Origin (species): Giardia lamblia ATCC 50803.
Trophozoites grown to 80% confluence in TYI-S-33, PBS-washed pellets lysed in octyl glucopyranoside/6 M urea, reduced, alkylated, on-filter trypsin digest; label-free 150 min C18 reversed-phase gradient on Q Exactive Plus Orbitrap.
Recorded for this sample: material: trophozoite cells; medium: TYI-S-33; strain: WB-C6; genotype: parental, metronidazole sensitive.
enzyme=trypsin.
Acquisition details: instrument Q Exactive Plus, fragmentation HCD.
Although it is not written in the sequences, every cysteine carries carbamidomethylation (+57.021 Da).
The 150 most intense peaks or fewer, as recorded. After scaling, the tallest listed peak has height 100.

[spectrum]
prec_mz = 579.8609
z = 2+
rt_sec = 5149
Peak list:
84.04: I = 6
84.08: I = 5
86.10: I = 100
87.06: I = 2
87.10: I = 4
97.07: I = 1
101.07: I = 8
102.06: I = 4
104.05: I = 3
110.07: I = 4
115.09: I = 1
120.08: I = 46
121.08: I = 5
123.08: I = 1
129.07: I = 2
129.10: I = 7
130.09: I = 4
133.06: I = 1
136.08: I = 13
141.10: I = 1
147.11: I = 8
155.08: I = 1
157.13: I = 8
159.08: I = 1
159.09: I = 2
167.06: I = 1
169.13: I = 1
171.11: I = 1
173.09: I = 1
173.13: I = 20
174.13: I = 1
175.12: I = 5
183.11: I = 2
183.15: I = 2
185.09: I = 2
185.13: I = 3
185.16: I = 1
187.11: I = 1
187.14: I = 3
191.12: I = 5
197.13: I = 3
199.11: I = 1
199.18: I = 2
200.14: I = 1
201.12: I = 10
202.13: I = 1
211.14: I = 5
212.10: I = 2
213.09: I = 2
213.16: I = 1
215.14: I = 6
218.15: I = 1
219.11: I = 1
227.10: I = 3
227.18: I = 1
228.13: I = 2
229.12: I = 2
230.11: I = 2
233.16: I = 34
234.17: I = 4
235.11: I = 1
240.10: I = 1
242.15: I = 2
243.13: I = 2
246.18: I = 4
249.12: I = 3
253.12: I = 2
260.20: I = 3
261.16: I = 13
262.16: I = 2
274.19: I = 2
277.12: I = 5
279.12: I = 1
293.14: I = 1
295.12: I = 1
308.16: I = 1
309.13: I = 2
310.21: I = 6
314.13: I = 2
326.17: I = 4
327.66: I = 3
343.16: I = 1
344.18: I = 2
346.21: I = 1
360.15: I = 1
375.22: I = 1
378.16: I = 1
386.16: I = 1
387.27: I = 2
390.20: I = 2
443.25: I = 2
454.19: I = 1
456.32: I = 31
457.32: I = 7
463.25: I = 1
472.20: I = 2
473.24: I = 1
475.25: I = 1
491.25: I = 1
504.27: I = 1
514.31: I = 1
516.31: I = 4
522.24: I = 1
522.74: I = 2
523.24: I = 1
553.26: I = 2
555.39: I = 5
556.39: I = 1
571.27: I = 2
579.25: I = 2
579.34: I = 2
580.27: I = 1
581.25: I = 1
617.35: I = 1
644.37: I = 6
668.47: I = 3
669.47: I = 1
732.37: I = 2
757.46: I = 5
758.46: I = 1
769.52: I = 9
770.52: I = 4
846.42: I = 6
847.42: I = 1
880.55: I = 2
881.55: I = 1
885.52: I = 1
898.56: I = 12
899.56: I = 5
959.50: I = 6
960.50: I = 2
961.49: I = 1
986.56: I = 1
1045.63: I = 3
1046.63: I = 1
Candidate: IFETLVPLVK (prob. 99%)
Elemental formula: C57H95N11O14 | Monoisotopic mass: 1157.7060 Da | Error: +1.1 ppm | Protein match: DNA sliding clamp PCNA (GL50803_006564, A8BIU1) | Protein's organism: Giardia intestinalis | Observed mass: 1157.707 Da
Peak identities: Imm-L/I = 86.10, Imm-F = 120.08, a2 = 233.16, y4 = 456.32, b2 = 261.16, y8 = 898.56, y7 = 769.52, y1 = 147.11, y4 13C = 457.32, y1-H2O = 129.10, Imm-E-H2O = 84.04, int TL = 215.14, int LVP = 310.21, y8 13C = 899.56, int PL = 211.14, y5 = 555.39, Imm-K-NH3 = 84.08, int FE = 277.12, Imm-F 13C = 121.08, a2 13C = 234.17, Imm-L/I 13C = 87.10, y1-NH3 = 130.09, y2 = 246.18, y7 13C = 770.52, int ETL-H2O = 326.17, Imm-E = 102.06, int FE-CO = 249.12, y6 = 668.47, y9 = 1045.63, int TL-CO = 187.14, int VP = 197.13, y8-H2O = 880.55, b2 13C = 262.16, b3 = 390.20, int ETL = 344.18, int PL-CO = 183.15, int LV-CO = 185.16, b4-H2O = 473.24, int FET = 378.16, y9 13C = 1046.63, b4 = 491.25, int VP-CO = 169.13, int FET-H2O = 360.15, int LV = 213.16, y5 13C = 556.39, y9-H2O++ = 514.31, a4 = 463.25, y6 13C = 669.47, y8-H2O 13C = 881.55
Further peaks fit a co-eluting peptide: SIINDLEDLK, charge 2, m/z 580.31; its peaks: b2 = 201.12, y2 = 260.20, y3 = 375.22, y4 = 504.27, y5 = 617.35, y6 = 732.37, y7 = 846.42, y8 = 959.50